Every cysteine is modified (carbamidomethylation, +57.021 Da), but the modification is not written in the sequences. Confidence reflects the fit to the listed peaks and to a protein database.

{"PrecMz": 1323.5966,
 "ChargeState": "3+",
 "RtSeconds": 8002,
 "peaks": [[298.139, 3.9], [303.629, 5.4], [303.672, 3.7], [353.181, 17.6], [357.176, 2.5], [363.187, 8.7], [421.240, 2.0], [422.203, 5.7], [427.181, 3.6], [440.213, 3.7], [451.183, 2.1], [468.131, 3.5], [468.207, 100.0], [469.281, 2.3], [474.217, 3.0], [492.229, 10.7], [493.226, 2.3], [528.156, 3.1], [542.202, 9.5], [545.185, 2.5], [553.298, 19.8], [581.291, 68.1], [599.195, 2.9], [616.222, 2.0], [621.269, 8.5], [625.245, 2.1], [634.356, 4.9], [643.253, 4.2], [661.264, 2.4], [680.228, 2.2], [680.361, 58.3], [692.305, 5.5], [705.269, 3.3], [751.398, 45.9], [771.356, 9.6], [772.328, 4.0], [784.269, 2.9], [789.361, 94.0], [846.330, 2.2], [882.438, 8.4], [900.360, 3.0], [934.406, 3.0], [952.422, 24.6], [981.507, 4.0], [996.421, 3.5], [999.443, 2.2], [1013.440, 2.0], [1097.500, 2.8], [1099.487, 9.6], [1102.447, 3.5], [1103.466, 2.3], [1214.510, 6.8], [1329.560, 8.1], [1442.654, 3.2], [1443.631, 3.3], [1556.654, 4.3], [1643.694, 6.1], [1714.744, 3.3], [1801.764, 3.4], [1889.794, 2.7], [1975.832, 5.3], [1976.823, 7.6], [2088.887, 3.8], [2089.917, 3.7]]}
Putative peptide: (pyro)-QLQDLVAM(ox)VQDDDAAQGVISASASNLDDFYPAEEDTK
Match confidence: 99%
Elemental formula: C168H258N42O67S
Precursor mass error: -2.9 ppm
Protein: Pericentriolar material 1 protein (PCM1, Q15154)
Species: Homo sapiens
Observed mass: 3967.768 Da
Order not fixed by the main ion series: Q1-Q3, M8-A21, D35-K37
Assignments:
298.139: PAE internal
353.181: b3
357.176: LQD internal
363.187: y3
427.181: PAEE internal
440.213: a4
451.183: b4-NH3
468.207: b4
474.217: y4-H2O
492.229: y4
553.298: a5
581.291: b5
621.269: y5
643.253: PAEEDT internal
680.361: b6
692.305: y6
751.398: b7
771.356: y7-H2O
772.328: y7-NH3
789.361: y7
934.406: y8-H2O
952.422: y8
1099.487: y9
1214.510: y10
1329.560: y11
1442.654: y12
1556.654: y13
1643.694: y14
1714.744: y15
1801.764: y16

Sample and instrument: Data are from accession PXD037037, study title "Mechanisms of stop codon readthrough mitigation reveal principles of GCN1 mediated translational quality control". Species in the dataset: Caenorhabditis elegans and Homo sapiens. The peptides come from proteins digested with trypsin. MS instrument: Q Exactive HF | fragmentation: HCD.